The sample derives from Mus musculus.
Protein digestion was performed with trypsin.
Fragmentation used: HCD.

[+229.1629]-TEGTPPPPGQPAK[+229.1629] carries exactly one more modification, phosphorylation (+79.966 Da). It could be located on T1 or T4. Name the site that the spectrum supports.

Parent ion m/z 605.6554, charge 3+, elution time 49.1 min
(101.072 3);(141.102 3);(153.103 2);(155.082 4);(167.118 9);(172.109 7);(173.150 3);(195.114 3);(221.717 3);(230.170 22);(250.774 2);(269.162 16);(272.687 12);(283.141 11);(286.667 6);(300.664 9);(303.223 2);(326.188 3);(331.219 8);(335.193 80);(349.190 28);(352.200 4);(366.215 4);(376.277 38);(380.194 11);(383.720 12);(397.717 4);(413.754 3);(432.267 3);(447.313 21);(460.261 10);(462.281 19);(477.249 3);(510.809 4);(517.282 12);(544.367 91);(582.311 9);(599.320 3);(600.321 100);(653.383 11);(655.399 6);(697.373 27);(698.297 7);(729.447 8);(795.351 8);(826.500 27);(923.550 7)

Result: site T4, [+229.1629]-TEGT[+79.9663]PPPPGQPAK[+229.1629]. The signal assigned to b1 at 331.219, b2 at 460.261 and b3 at 517.282 is compatible with T4 and not with T1.

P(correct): 99%
Matched peaks:
- 376.277: y1
- 447.313: y2
- 544.367: y3
- 272.687: y3++
- 729.447: y5
- 826.500: y6
- 413.754: y6++
- 923.550: y7
- 462.281: y7++
- 510.809: y8++
- 331.219: b1
- 460.261: b2
- 517.282: b3
- 698.297: b4
- 795.351: b5
- 655.399: y4-NH3
- 600.321: b4-H3PO4
- 697.373: b5-H3PO4
- 303.223: a1
- 432.267: a2
- 155.082: internal-PG
- 167.118: internal-PP-CO
- 195.114: internal-PP
- 283.141: internal-PGQ
- 349.190: internal-PPPG
- 380.194: internal-PPGQ
- 477.249: internal-PPPGQ
- 101.072: imm Q
- 230.170: cleaved tag